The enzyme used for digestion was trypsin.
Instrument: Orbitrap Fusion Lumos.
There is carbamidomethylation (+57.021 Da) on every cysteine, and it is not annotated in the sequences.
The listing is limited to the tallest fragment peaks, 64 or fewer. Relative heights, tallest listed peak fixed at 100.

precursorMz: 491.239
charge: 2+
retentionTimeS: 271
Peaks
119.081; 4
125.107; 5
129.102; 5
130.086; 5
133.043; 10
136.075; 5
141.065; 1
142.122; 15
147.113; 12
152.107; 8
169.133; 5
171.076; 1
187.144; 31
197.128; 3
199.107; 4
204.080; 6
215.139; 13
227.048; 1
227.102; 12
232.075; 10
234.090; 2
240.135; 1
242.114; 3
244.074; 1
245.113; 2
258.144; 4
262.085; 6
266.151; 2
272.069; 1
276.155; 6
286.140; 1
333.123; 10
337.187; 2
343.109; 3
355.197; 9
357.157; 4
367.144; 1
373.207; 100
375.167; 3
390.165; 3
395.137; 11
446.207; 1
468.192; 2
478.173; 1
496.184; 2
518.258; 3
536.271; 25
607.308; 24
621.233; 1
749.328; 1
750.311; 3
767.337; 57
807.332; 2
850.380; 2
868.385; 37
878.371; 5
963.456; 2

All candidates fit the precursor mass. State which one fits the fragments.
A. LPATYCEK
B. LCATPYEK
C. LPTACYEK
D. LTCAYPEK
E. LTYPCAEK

Option D. A count of matched b and y ions gives 3 for A, 5 for B, 3 for C, 10 for D and 5 for E.

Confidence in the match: confident, 99%
Peak labels: 147.113 y1, 276.155 y2, 373.207 y3, 536.271 y4, 607.308 y5, 767.337 y6, 868.385 y7, 215.139 b2, 375.167 b3, 446.207 b4, 129.102 y1-18, 130.086 y1-17, 258.144 y2-18, 355.197 y3-18, 518.258 y4-18, 749.328 y6-18, 750.311 y6-17, 850.380 y7-18, 197.128 b2-18, 357.157 b3-18, 187.144 a2, 199.107 internal PE-28, 204.080 internal CA-28, 227.102 internal PE, 232.075 internal CA, 234.090 internal TC-28, 244.074 internal TC-18, 262.085 internal TC, 333.123 internal TCA, 390.165 internal YPE, 395.137 internal CAY, 496.184 internal TCAY, 133.043 immonium C(cam), 136.075 immonium Y